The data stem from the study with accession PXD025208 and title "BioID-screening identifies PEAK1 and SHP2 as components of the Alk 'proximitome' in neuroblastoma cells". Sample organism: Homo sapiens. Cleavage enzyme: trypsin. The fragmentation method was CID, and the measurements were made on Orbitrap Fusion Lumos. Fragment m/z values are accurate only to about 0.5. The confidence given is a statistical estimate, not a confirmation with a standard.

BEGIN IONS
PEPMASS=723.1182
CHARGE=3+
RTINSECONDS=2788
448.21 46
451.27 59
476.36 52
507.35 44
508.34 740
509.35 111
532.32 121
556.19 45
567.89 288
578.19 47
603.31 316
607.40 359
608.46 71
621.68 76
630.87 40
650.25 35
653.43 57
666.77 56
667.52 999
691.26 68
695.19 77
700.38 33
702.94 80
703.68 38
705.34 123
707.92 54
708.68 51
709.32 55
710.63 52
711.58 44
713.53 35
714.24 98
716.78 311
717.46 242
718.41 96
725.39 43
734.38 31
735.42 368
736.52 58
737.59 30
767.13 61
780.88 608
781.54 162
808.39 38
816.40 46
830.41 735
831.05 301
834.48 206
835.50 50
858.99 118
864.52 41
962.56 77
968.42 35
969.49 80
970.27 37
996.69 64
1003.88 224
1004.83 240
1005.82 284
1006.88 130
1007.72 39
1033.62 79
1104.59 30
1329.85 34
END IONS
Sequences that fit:
1. (+304.21)-K(+304.21)TGPAAAQVQVGK(+304.21) (confidence 99%)
Modified residues: a TMTpro tag on the N-terminus, a TMTpro tag on K1 and a TMTpro tag on K13
Monoisotopic mass: 2166.3306 Da
Precursor error: +1.0 ppm
Bonds covered: 9 of 12
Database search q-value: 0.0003
Protein match: Treacle protein (TCOF1, Q13428)
Peak assignments: 451.27 [y1], 508.34 [y2], 607.40 [y3], 735.42 [y4], 834.48 [y5], 962.56 [y6], 1033.62 [y7], 1104.59 [y8], 1329.85 [y11], 532.32 [b5²⁺], 567.89 [b6²⁺], 603.31 [b7²⁺], 667.52 [b8²⁺], 716.78 [b9²⁺], 780.88 [b10²⁺], 830.41 [b11²⁺], 858.99 [b12²⁺], 509.35 [y2+i], 608.46 [y3+i], 736.52 [y4+i], 835.50 [y5+i]